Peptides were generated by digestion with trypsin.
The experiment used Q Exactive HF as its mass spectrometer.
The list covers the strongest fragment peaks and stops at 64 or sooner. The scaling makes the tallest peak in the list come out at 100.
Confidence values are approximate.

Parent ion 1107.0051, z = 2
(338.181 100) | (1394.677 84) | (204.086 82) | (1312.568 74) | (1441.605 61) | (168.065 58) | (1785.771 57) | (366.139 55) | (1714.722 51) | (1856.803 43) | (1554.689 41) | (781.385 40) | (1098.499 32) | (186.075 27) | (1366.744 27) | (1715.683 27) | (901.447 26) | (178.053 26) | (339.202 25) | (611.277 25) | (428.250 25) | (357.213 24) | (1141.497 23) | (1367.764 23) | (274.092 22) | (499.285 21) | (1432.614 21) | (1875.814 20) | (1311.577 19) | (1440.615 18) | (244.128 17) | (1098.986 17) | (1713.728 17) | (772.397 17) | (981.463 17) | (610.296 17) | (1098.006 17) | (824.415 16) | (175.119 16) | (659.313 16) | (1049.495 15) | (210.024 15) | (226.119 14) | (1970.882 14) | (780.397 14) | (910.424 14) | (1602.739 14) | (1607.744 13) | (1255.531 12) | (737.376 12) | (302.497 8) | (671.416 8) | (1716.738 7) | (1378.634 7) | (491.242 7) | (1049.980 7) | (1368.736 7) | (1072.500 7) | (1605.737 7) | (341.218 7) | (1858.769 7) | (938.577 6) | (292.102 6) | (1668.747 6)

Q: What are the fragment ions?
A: 175.12 y1, 226.12 b2-H2O, 244.13 b2, 338.18 y2, 339.20 b3-H2O, 357.21 b3, 428.25 b4, 499.29 b5, 611.28 y5, 659.31 b6, 772.40 b7, 781.39 y7, 901.45 b8, 910.42 y8, 981.46 y9, 1049.50 y19^2, 1072.50 b10, 1098.01 precursor-H2O^2, 1098.50 precursor-NH3^2, 1141.50 y10, 1255.53 y11, 1312.57 y12, 1432.61 b13, 1441.61 y13, 1554.69 y14, 1602.74 b15, 1714.72 y15, 1785.77 y16, 1856.80 y17, 1858.77 b18-NH3, 1875.81 b18

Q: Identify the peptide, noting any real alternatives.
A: DKLAAC(cam)LEGNC(cam)AEGLGTN(deam)YR
Assignment confidence: near certain

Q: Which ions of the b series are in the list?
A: b2, b3, b4, b5, b6, b7, b8, b10, b13, b15 and b18.

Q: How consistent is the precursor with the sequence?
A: Taking 1107.0017 as the calculated m/z, the error equals +3.1 ppm.

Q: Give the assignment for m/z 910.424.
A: mz=910.424; ion=y8; description=the last 8 residues (EGLGTNYR), charge 1+

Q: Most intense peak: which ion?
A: For m/z 338.181, the assignment is y2: the last 2 residues (YR), charge 1+.